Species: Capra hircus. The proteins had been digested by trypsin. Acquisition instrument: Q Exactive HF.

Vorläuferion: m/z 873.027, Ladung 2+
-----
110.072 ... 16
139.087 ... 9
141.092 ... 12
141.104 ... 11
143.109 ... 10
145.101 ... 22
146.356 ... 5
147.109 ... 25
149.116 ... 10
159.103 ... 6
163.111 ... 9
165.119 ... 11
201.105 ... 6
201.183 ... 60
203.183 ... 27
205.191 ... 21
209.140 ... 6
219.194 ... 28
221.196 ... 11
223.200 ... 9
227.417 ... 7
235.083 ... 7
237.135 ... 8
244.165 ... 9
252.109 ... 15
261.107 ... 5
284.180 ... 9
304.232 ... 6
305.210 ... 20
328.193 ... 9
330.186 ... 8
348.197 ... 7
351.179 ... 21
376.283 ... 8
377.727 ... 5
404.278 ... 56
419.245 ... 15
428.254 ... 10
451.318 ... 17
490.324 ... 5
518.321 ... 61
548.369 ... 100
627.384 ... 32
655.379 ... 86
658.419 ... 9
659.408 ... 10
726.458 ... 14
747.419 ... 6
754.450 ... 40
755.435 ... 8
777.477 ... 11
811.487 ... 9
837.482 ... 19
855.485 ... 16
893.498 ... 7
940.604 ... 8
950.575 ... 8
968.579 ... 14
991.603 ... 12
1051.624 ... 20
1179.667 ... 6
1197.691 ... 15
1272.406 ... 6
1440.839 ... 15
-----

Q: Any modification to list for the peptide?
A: Yes, modified as follows: an iTRAQ 8-plex tag on the N-terminus and an iTRAQ 8-plex tag on K10.

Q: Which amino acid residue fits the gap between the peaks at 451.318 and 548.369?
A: The observed gap, 97.051, agrees with the residue mass of proline (P), 97.053.

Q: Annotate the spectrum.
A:
110.07,immonium H
209.14,internal HV-CO
237.14,internal HV
252.11,internal NH
305.21,intact tag
351.18,internal NHV
376.28,a1+
404.28,b1+
419.25,b5-H2O++
428.25,b5++
451.32,y1+
490.32,a2+
518.32,b2+
548.37,y2+
627.38,a3+
655.38,b3+
658.42,y3-H2O+
659.41,y3-NH3+
726.46,a4+
754.45,b4+
777.48,y4+
837.48,b5-H2O+
855.49,b5+
950.58,b6-H2O+
968.58,b6+
991.60,y6+
1051.62,b7-H2O+
1179.67,b8-H2O+
1197.69,b8+

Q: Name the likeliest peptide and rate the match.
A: {"[iTRAQ8plex]-VNHVTLTQPK[iTRAQ8plex]": "99%"}

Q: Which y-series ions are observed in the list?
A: y1, y2, y4 and y6.

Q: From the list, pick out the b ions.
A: b1, b2, b3, b4, b5, b6 and b8.